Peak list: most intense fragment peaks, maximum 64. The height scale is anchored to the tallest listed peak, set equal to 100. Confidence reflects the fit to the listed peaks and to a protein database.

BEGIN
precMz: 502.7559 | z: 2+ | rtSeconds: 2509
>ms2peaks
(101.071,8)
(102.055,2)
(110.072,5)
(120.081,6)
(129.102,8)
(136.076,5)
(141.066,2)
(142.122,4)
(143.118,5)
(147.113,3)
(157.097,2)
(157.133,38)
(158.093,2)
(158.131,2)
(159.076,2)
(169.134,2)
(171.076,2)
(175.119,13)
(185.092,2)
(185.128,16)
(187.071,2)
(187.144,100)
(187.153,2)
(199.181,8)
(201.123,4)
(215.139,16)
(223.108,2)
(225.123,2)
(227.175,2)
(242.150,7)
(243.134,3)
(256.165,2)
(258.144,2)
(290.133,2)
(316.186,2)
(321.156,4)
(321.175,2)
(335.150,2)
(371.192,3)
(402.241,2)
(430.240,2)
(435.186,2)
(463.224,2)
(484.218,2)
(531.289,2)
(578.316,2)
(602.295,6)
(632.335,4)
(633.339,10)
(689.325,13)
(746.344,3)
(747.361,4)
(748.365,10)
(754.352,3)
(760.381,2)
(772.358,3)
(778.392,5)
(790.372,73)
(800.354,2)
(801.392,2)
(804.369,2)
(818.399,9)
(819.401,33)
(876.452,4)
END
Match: TITSTYYR (confidence 99%)
Chemical formula: C45H69N11O15; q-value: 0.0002; Protein match: Ras-related protein Rab-35 (RAB35, Q15286); Location: 72-79
Matched peaks: 187.144 [a2]; 790.372 [y6]; 215.139 [b2]; 689.325 [y5]; 175.119 [y1]; 602.295 [y4]; 136.076 [Y immonium]; 321.156 [y2-NH3]; 772.358 [y6-H2O]; 158.093 [y1-NH3]; 484.218 [y3-NH3]; 316.186 [b3]; 290.133 [internal TST]

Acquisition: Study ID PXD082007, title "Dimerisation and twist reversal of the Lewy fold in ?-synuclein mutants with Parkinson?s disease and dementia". Organism: Homo sapiens. The sample: material: brain; extract: sarkosyl-insoluble fraction; clinical group: Parkinson's disease; method: label-free LC-MS/MS, Q Exactive Plus. Protease for the digest: trypsin. Fragmentation type: HCD.